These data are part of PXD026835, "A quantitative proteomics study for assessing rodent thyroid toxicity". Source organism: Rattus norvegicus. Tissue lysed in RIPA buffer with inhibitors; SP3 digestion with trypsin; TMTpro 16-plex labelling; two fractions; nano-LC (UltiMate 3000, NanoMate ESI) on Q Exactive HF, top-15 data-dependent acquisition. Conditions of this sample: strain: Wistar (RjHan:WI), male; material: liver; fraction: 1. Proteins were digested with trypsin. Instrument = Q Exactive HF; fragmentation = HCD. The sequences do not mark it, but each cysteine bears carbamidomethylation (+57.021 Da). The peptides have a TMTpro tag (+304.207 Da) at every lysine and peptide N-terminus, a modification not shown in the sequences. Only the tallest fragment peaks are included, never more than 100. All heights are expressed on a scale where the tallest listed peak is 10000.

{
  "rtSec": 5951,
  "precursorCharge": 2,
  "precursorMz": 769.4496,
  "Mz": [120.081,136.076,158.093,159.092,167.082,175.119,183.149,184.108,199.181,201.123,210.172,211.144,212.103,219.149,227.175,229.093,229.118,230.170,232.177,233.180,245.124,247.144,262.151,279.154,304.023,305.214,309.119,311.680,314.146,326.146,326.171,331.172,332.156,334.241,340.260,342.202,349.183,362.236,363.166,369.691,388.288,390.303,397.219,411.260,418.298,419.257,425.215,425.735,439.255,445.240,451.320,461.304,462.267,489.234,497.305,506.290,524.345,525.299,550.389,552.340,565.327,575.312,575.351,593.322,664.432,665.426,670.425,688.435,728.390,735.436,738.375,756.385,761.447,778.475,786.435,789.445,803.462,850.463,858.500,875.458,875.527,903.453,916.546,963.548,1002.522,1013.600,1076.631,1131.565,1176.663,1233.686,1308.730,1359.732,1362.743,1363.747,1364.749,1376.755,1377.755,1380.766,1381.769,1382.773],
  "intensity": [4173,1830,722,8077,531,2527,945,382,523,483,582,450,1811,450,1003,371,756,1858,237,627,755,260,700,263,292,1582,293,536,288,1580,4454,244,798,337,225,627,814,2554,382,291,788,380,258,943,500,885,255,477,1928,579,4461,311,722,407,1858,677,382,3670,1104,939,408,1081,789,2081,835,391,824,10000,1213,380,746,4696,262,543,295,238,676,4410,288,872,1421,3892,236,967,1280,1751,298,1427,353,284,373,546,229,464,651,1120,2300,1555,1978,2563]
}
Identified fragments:
  136.076 imm(Y)
  158.093 y(1)-NH3
  175.119 y(1)
  245.124 y(2)-NH3
  262.151 y(2)
  305.214 whole tag
  326.171 int PID
  331.172 y(3)-H2O
  332.156 y(3)-NH3
  334.241 a(1)
  340.260 int ILL
  342.202 int IDI
  349.183 y(3)
  362.236 b(1)
  439.255 int PIDI
  445.240 y(4)-NH3
  462.267 y(4)
  489.234 int YPID
  497.305 a(2)
  525.299 b(2)
  552.340 int PIDIL
  575.351 y(5)
  665.426 int PIDILL
  670.425 y(6)-H2O
  688.435 y(6)
  735.436 b(4)
  786.435 y(7)-NH3
  803.462 y(7)
  850.463 b(5)
  916.546 y(8)
  963.548 b(6)
  1013.600 y(9)
  1076.631 b(7)
  1176.663 y(10)
Best match: GYPIDILLSSR
Chance of being right: 99%
Other candidates: none close
Modifications: only the fixed ones; Molecular formula: C64[13C]7H117N15[15N]2O20; Error: +0.7 ppm; Explained intensity: 41%; Cleavages seen: 10 of 10; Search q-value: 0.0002; Observed mass: 1536.885 Da; Order not fixed by the main ion series: none
Probable second peptide in the scan: NSSYFVEWIPNNVK [z=3] - y(1) 451.320, b(2) 506.290, y(2) 550.389, b(3) 593.322, y(3) 664.432, b(4) 756.385, y(4) 778.475, y(5) 875.527, b(5) 903.453, b(6) 1002.522, b(7) 1131.565